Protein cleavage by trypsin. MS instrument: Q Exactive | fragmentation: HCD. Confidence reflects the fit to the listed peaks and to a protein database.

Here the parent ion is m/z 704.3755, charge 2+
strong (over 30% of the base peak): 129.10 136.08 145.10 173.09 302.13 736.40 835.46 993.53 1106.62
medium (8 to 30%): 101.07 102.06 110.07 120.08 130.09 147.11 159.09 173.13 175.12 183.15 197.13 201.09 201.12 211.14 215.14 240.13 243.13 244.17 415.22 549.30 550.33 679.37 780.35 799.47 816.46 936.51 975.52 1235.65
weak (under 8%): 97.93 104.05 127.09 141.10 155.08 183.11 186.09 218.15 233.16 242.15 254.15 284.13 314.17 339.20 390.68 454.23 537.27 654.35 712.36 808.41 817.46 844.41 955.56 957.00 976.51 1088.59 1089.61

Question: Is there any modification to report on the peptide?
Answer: No, nothing to report.

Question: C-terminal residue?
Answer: The residue is arginine (R).

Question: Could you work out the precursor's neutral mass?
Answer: The neutral mass is 1406.736 Da, from (m/z − 1.00728) × 2.

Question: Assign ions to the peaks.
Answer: 175.12 -> y1 +R, 550.33 -> y4 +YLV, 679.37 -> y5 +E, 736.40 -> y6 +G, 835.46 -> y7 +V, 936.51 -> y8 +T, 993.53 -> y9 +G, 1106.62 -> y10 +L, 1235.65 -> y11 +E, 173.09 -> b2 +TA, 302.13 -> b3 +E, 415.22 -> b4 +L, 817.46 -> y7-H2O, 975.52 -> y9-H2O, 976.51 -> y9-NH3, 155.08 -> b2-H2O, 284.13 -> b3-H2O, 454.23 -> b5-H2O, 654.35 -> b7-H2O, 145.10 -> a2, 173.13 -> int TV-CO, 183.11 -> int TV-H2O, 201.09 -> int AE, 201.12 -> int TV, 215.14 -> int EL-CO, 243.13 -> int EL, 314.17 -> int AEL, 102.06 -> imm(E), 136.08 -> imm(Y)

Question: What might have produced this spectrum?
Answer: TAELGTVGEYLVR
Confidence: 0.99

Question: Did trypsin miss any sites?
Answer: No missed cleavages.

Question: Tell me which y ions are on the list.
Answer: y1, y4, y5, y6, y7, y8, y9, y10 and y11.

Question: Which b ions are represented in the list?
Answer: b2, b3 and b4.

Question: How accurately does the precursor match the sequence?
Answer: Compared with the calculated m/z (704.3775), the error amounts to -2.9 ppm.